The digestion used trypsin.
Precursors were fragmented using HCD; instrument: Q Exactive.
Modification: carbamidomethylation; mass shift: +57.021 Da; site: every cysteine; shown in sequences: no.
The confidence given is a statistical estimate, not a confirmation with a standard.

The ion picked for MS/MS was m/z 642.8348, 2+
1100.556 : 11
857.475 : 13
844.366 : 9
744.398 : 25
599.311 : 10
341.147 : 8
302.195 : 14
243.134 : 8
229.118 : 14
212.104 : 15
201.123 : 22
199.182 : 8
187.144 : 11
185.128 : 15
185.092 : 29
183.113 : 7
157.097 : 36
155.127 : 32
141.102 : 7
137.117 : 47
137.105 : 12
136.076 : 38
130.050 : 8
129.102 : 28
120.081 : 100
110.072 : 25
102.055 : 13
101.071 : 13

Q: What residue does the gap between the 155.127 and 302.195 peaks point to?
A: The two peaks differ by 147.068; this matches phenylalanine (F), residue mass 147.068.

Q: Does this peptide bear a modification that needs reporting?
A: Yes, the peptide bears a heavy SILAC label on K11.

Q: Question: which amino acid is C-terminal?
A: That is lysine (K).

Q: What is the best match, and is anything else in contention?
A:
  SPNELVDDLFK[+8.0142] | 0.99

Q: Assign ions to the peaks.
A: {"120.081": "imm(F)", "137.117": "y1-H2O", "157.097": "a2", "155.127": "y1", "185.092": "b2", "744.398": "y6", "201.123": "DL-CO internal", "212.104": "PN internal", "302.195": "y2", "229.118": "DL internal", "102.055": "imm(E)", "857.475": "y7", "1100.556": "y9", "599.311": "y10(2+)", "243.134": "EL internal"}

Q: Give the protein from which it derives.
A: NSFL1 cofactor p47 (NSFL1C, Q9UNZ2, Homo sapiens), residues 114 to 124.

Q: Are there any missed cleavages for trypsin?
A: Zero missed sites.